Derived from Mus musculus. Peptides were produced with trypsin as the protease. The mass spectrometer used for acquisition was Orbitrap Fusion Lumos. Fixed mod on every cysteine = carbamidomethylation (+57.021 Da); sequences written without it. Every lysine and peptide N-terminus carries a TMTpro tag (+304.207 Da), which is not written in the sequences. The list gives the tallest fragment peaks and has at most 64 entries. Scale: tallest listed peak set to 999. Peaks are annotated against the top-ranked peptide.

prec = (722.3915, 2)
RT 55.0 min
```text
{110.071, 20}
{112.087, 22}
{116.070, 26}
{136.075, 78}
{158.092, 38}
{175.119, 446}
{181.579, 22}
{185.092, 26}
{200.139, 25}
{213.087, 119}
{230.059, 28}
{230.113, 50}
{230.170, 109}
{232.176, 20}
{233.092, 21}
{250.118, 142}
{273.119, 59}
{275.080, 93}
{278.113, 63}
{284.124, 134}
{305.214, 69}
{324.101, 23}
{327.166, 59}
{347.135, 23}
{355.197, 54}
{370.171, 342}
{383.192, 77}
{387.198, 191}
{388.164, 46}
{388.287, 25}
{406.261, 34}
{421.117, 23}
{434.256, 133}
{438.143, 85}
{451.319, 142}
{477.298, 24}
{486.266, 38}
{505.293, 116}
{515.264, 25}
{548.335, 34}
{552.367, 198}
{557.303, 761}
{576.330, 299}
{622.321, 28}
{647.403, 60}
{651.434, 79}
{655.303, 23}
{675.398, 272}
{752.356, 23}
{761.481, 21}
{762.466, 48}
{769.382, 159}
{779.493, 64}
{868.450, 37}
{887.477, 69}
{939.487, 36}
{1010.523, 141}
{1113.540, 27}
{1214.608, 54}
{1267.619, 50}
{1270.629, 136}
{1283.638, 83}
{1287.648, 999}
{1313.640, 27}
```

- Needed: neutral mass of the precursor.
  Applying (m/z − 1.00728) × 2 yields 1442.768 Da.

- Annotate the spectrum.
  m/z 112.09: R-NH3 immonium
m/z 158.09: y1-NH3+
m/z 175.12: y1+
m/z 185.09: internal PD-CO
m/z 213.09: internal PD
m/z 273.12: y2-NH3+
m/z 284.12: internal PDA
m/z 305.21: tag ion
m/z 370.17: y3-NH3+
m/z 383.19: internal AVPD
m/z 387.20: y3+
m/z 406.26: a1+
m/z 434.26: b1+
m/z 477.30: a2+
m/z 486.27: y4+
m/z 505.29: b2+
m/z 548.34: a3+
m/z 557.30: y5+
m/z 576.33: b3+
m/z 647.40: a4+
m/z 655.30: y6-NH3+
m/z 675.40: b4+
m/z 752.36: y7-NH3+
m/z 769.38: y7+
m/z 868.45: y8+
m/z 887.48: b6+
m/z 939.49: y9+
m/z 1010.52: y10+

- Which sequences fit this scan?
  {"EAAVPDAVPDR": "almost certain, 99%"}

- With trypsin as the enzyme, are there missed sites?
  No, none.

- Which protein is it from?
  Band 4.1-like protein 2 (Epb41l2, O70318), residues 774 to 784.

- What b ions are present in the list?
  b1, b2, b3, b4 and b6.

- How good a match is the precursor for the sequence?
  Calculation gives m/z 722.3918, hence an error of -0.4 ppm.